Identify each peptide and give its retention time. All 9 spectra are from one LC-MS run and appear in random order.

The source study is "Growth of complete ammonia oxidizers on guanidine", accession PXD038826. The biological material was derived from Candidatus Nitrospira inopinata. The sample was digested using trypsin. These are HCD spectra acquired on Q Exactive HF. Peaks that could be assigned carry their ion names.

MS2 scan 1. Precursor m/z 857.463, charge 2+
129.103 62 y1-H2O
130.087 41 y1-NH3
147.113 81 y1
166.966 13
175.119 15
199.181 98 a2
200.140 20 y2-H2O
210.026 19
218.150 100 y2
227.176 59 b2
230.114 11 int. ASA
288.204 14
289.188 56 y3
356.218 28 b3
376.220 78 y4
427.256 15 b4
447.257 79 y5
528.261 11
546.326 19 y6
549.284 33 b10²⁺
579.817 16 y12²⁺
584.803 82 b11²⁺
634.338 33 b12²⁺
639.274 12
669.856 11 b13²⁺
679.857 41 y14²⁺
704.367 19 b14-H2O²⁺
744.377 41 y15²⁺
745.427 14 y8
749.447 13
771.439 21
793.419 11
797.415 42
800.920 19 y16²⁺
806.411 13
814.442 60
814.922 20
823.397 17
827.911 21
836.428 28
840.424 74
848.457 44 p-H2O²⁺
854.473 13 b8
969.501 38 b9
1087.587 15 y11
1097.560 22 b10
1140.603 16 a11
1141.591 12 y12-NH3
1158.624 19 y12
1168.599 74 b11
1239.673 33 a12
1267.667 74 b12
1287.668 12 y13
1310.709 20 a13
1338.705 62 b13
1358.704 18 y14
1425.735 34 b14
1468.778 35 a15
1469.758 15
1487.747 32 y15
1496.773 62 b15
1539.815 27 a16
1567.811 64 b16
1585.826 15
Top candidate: LIEAEAARDQAVASAAK (prob. 99%)
Elution time: 21.3 minutes

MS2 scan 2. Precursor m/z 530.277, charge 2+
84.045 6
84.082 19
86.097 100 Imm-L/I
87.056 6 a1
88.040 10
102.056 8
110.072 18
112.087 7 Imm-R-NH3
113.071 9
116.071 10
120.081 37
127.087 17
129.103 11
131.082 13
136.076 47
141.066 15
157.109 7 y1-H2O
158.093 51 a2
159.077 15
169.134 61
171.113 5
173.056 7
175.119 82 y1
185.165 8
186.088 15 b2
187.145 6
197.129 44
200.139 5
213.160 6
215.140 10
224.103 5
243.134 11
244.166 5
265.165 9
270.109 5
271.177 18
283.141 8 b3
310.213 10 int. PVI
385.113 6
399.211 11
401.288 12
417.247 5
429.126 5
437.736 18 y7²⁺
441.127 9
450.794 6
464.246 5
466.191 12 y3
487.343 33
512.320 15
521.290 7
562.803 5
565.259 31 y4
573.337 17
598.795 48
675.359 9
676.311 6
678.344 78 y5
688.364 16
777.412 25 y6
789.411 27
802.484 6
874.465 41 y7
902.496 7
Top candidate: NAPVIVC[+57.0215]MR (prob. 99%)
Elution time: 25.5 minutes

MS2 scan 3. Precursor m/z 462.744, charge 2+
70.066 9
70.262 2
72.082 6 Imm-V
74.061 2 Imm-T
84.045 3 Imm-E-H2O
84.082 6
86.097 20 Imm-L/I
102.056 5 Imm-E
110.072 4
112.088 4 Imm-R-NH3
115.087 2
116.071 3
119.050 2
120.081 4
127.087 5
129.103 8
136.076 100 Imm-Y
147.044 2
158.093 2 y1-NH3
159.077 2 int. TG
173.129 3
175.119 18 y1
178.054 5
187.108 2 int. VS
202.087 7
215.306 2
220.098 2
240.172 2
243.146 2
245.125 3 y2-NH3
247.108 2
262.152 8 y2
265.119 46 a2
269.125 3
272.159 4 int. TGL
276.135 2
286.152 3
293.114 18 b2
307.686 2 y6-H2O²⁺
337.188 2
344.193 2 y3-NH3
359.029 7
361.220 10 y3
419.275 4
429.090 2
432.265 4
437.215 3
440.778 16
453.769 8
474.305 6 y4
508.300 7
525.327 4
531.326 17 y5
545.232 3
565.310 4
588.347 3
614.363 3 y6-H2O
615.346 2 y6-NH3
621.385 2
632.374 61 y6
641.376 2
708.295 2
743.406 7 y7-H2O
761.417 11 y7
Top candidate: YETGLVSR (prob. 99%)
Elution time: 17.2 minutes

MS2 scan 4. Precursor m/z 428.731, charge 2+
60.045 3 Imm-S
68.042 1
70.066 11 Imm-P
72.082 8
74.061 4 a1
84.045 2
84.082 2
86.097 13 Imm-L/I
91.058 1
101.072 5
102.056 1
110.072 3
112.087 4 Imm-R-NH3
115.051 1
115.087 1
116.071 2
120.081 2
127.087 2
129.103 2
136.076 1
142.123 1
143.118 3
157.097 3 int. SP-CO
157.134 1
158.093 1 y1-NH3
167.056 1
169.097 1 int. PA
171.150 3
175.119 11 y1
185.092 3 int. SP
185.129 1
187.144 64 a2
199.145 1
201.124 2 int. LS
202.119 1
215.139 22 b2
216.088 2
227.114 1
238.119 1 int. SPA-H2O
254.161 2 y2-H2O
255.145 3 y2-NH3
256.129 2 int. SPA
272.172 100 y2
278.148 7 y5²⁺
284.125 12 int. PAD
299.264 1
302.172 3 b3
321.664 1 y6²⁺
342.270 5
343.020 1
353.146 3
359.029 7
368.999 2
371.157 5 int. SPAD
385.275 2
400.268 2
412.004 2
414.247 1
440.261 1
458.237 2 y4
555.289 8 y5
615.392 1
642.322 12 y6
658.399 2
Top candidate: TLSPADPR (prob. 98%)
Elution time: 13.3 minutes

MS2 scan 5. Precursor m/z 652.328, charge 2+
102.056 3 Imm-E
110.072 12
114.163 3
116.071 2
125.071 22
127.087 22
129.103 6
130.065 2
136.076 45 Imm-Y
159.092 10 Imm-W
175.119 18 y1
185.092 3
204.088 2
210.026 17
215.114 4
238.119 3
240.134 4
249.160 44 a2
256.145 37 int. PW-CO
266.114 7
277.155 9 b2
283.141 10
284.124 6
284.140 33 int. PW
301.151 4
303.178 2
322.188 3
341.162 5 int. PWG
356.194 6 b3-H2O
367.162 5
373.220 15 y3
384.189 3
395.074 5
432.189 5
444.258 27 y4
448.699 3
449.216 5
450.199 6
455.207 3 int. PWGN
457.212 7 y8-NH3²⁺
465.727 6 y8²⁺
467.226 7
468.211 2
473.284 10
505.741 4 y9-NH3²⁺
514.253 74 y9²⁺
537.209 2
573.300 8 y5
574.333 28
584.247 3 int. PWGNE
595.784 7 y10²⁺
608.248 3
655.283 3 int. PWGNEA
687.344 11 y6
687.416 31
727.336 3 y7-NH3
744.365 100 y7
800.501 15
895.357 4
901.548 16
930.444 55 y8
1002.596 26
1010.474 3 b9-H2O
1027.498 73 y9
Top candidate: IYPWGNEAPTR (prob. 99%)
Elution time: 32.7 minutes

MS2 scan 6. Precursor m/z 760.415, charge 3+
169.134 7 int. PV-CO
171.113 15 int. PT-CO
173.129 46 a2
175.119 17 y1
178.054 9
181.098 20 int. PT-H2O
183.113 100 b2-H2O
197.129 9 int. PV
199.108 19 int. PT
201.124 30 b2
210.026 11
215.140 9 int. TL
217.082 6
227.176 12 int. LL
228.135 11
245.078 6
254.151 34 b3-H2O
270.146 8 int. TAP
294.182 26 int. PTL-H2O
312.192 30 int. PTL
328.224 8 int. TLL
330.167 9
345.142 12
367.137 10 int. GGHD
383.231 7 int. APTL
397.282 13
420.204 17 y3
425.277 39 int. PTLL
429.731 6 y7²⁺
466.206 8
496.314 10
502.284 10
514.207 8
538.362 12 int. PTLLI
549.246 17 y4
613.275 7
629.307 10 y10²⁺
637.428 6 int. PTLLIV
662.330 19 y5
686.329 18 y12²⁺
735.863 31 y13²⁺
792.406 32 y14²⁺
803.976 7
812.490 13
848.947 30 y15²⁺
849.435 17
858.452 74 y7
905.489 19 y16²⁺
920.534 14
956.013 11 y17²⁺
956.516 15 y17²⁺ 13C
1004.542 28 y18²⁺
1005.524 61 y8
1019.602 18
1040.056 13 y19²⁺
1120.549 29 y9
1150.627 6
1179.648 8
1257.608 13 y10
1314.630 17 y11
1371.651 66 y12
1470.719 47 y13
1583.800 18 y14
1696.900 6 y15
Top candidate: VTAPTLLIVGGHDFPVIEMNR (prob. 99%)
Elution time: 57.3 minutes

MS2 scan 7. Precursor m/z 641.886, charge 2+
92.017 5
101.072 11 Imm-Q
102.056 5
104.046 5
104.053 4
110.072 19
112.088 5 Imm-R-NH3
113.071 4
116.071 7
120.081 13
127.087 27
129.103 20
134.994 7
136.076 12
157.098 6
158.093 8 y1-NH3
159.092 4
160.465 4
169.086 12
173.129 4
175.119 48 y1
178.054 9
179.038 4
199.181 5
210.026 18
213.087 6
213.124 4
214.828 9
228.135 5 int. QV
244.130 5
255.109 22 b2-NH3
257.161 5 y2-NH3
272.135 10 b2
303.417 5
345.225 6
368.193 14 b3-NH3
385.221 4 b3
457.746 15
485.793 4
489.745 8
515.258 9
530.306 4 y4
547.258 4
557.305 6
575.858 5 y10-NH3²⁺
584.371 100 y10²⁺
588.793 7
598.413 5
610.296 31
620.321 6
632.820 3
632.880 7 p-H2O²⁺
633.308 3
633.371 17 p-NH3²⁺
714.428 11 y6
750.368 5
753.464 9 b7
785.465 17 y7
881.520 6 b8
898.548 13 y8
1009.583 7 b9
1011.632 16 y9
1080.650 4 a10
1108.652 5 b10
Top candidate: DRLLAALQQVR (prob. 99%)
Elution time: 36.9 minutes

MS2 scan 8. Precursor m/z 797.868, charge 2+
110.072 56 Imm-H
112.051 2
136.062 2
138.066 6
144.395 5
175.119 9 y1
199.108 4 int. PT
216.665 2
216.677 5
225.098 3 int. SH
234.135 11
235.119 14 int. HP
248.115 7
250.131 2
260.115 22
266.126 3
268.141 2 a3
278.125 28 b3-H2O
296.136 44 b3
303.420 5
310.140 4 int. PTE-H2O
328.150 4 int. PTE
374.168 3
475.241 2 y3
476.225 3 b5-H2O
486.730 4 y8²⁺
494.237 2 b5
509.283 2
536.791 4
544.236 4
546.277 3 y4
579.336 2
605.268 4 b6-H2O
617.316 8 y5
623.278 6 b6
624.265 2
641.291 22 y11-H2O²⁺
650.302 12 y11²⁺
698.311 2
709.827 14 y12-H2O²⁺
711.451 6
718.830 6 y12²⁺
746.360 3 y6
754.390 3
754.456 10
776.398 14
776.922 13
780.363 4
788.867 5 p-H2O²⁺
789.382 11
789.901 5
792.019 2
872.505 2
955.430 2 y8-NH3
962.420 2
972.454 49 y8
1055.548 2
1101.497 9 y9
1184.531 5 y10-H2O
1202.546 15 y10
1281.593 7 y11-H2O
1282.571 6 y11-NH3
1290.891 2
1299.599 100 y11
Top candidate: ASHPTEPEEAAHYR (prob. 99%)
Elution time: 11.7 minutes

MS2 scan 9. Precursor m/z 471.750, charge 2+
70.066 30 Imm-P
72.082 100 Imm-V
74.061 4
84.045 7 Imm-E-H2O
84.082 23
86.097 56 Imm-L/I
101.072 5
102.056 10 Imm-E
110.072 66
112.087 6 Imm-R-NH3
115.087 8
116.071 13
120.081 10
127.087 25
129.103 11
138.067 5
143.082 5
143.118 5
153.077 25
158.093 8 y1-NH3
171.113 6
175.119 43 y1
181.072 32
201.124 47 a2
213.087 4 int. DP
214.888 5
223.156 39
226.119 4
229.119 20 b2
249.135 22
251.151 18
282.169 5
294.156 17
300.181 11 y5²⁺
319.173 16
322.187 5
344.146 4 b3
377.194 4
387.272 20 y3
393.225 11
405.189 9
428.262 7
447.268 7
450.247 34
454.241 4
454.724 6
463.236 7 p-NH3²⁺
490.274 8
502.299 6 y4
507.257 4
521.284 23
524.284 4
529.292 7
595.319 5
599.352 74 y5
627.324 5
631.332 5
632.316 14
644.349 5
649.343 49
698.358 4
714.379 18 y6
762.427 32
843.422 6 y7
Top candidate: VEDPDLVR (prob. 99%)
Elution time: 18.6 minutes